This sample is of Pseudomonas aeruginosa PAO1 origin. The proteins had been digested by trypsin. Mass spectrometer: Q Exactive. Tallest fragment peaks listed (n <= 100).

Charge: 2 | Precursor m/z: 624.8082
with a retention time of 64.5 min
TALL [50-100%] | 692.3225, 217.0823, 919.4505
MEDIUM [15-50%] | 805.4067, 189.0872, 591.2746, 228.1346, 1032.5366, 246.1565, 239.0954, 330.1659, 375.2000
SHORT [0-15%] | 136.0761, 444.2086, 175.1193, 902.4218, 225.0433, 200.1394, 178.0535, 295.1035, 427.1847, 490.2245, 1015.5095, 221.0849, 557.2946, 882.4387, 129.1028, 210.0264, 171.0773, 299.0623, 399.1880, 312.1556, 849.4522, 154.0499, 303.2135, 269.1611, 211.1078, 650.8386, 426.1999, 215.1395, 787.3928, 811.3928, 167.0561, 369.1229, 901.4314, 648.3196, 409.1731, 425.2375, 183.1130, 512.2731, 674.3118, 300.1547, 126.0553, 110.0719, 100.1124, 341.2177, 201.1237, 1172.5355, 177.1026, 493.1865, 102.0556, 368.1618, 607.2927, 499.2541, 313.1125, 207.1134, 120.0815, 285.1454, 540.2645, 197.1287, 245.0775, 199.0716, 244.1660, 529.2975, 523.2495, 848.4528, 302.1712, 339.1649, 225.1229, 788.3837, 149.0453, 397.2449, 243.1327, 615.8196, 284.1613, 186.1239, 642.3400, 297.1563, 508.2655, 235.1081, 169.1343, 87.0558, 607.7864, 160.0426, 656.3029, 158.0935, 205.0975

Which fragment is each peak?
{"y1 +R": 175.12, "y2 +A": 246.16, "y3 +E": 375.20, "y4 +D": 490.22, "y5 +T": 591.27, "y6 +T": 692.32, "y7 +L": 805.41, "y8 +N": 919.45, "y9 +L": 1032.54, "b2 +SE": 217.08, "b3 +L": 330.17, "b4 +N": 444.21, "b5 +L": 557.29, "y1-NH3": 158.09, "y6-H2O": 674.31, "y7-H2O": 787.39, "y7-NH3": 788.38, "y8-H2O": 901.43, "y8-NH3": 902.42, "y9-NH3": 1015.51, "b2-H2O": 199.07, "b3-H2O": 312.16, "b4-H2O": 426.20, "b4-NH3": 427.18, "b5-NH3": 540.26, "a2": 189.09, "a3": 302.17, "a5": 529.30, "int. LT-H2O": 197.13, "int. LN-CO": 200.14, "int. LT": 215.14, "int. EL-H2O": 225.12, "int. LN": 228.13, "int. EL": 243.13, "int. DE": 245.08, "int. LNL": 341.22, "Imm-N": 87.06, "Imm-E": 102.06}

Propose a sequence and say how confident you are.
SELNLTTDEAR
Chance of being right: 99%

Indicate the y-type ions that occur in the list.
y1, y2, y3, y4, y5, y6, y7, y8 and y9.

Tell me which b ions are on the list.
b2, b3, b4 and b5.

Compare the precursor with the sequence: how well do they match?
A theoretical m/z of 624.8070 puts the error at +2.0 ppm.

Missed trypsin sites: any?
Missed cleavages: none.